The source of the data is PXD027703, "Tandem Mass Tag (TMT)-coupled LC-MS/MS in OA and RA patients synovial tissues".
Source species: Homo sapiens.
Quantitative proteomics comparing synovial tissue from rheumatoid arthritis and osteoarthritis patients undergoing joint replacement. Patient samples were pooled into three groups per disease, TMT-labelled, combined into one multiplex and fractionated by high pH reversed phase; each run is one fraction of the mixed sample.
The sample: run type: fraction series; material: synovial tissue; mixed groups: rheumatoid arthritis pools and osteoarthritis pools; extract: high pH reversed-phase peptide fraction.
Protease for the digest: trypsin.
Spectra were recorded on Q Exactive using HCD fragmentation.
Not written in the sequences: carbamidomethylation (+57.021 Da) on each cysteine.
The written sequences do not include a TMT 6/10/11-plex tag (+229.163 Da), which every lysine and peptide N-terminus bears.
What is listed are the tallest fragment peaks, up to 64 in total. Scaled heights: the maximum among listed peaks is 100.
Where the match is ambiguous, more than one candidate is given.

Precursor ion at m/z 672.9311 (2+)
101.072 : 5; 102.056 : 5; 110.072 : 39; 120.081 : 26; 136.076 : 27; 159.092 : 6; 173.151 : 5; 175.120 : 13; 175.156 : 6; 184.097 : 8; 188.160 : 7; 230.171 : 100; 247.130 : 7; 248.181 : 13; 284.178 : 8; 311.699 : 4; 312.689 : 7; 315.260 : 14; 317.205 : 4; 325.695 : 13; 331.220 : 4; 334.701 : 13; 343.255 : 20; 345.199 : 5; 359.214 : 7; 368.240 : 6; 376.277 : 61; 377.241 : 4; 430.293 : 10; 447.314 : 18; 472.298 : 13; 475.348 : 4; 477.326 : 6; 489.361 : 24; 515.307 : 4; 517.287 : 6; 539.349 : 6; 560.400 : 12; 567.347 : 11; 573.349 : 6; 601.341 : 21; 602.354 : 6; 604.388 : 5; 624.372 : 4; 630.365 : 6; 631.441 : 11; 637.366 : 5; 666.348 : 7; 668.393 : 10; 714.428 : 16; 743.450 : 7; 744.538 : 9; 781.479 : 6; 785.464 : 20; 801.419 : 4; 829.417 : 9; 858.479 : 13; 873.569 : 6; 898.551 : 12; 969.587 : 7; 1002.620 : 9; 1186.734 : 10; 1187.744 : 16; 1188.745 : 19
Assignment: IEELALAK (0.95)
PTMs: only the fixed ones
Chemical formula: C56[13C]8H111N11[15N]2O17
Mass error: +3.5 ppm
Matched intensity: 45%
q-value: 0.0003
Measured neutral mass: 1343.848 Da
Fragment assignments: 230.17 = intact tag, 376.28 = y1, 601.34 = b3, 343.26 = b1, 785.46 = b5, 447.31 = y2, 714.43 = b4, 315.26 = a1, 472.30 = b2, 898.55 = b6, 560.40 = y3, 631.44 = y4, 430.29 = y2-NH3, 1002.62 = y7, 969.59 = b7, 573.35 = a3, 873.57 = y6, 102.06 = imm. E